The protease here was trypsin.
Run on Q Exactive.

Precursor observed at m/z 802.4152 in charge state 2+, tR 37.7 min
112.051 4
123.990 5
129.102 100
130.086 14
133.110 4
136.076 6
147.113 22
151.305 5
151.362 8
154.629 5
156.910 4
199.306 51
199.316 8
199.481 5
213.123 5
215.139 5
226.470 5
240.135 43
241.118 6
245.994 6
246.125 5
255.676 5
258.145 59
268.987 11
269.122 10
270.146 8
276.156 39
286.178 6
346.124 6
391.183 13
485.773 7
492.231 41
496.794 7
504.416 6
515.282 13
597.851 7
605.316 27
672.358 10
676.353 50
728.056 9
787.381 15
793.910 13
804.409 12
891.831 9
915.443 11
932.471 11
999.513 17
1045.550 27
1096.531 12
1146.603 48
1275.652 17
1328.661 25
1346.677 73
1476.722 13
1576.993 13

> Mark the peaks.
147.113 (y1 +K); 276.156 (y2 +E); 391.183 (y3 +D); 492.231 (y4 +T); 605.316 (y5 +L); 676.353 (y6 +A); 804.409 (y7 +Q); 932.471 (y8 +Q); 1045.550 (y9 +L); 1146.603 (y10 +T); 1275.652 (y11 +E); 1346.677 (y12 +A); 258.145 (b2 +KE); 672.358 (b6); 999.513 (b9 +QQA); 1328.661 (b12 +LTD); 129.102 (y1-H2O); 130.086 (y1-NH3); 787.381 (y7-NH3); 915.443 (y8-NH3); 240.135 (b2-H2O); 241.118 (b2-NH3); 215.139 (TL internal); 286.178 (ALT internal); 346.124 (TDE internal)

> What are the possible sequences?
KEAETLQQALTDEK (very strong)

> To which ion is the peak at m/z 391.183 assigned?
The identity of the m/z 391.183 peak is y3: the last 3 residues (DEK), charge 1+.

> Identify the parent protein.
DUF342 domain-containing protein (FUT82_06145, A0A0B7GQR1, Treponema phagedenis), residues 636 to 649.

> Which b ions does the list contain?
b2, b6, b9 and b12.

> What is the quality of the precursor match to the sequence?
Theoretical m/z 802.4123; mass error +3.6 ppm.